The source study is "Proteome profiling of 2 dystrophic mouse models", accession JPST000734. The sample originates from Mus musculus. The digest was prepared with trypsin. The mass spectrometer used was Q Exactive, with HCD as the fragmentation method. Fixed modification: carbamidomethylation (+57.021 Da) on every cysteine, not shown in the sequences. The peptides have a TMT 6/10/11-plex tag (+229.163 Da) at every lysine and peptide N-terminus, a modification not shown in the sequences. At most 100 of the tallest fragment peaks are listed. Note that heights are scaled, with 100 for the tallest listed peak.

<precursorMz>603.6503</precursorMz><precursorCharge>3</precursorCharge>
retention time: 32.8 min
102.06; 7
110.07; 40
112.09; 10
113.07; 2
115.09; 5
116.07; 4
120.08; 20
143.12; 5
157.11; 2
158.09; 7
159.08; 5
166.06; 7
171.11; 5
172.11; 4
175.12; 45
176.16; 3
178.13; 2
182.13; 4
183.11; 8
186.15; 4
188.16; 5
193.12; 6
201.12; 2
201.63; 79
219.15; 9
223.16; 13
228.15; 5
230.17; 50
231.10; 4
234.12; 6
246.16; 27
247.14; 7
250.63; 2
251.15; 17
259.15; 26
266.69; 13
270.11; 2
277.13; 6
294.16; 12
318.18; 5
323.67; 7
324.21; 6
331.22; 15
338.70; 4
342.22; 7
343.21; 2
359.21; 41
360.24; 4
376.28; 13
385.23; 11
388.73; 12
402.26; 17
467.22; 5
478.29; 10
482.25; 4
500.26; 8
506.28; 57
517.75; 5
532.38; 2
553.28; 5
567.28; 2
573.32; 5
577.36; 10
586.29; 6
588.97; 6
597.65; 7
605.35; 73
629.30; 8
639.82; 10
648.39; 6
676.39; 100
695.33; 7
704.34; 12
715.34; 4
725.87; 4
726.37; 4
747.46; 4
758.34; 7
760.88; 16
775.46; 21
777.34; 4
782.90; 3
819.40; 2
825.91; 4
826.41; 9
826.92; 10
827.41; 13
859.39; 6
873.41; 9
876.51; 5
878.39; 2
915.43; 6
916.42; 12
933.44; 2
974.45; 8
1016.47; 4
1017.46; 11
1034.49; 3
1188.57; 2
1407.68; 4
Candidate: EFVAVTGTEEDRAR
Assignment confidence: 99%
Alternatives: none
PTMs: only the fixed ones
Chemical formula: C74[13C]4H126N21[15N]O27
Calculated monoisotopic mass: 1807.9267 Da
Mass error: +1.3 ppm
Bonds covered: 11 of 13
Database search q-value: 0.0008
Protein match: NSFL1 cofactor p47 (Nsfl1c, Q9CZ44)
Precursor neutral mass: 1807.929 Da
Fragment assignments: {"imm. E": 102.06, "imm. R-NH3": 112.09, "imm. F": 120.08, "int VA-CO": 143.12, "y1-H2O": 157.11, "y1-NH3": 158.09, "int TG": 159.08, "int VA": 171.11, "y1": 175.12, "int VT-H2O": 183.11, "y3-NH3(2+)": 193.12, "int VT": 201.12, "y3(2+)": 201.63, "int FV-CO": 219.15, "y2-H2O": 228.15, "cleaved tag": 230.17, "int TE": 231.10, "y2": 246.16, "int FV": 247.14, "y4-NH3(2+)": 250.63, "y4(2+)": 259.15, "int FVA": 318.18, "y5(2+)": 323.67, "a1": 331.22, "b1": 359.21, "y3-NH3": 385.23, "y3": 402.26, "y8(2+)": 467.22, "a2": 478.29, "y4-NH3": 500.26, "b2": 506.28, "y9(2+)": 517.75, "y10(2+)": 567.28, "a3": 577.36, "precursor-H2O(3+)": 597.65, "b3": 605.35, "y5-NH3": 629.30, "a4": 648.39, "b4": 676.39, "y13(2+)": 725.87, "y13(2+) iso1": 726.37, "a5": 747.46, "y6-NH3": 758.34, "b5": 775.46, "y7-NH3": 859.39, "b6": 876.51, "y8-H2O": 915.43, "y8-NH3": 916.42, "y8": 933.44, "y9-H2O": 1016.47, "y9-NH3": 1017.46, "y9": 1034.49, "b11": 1407.68}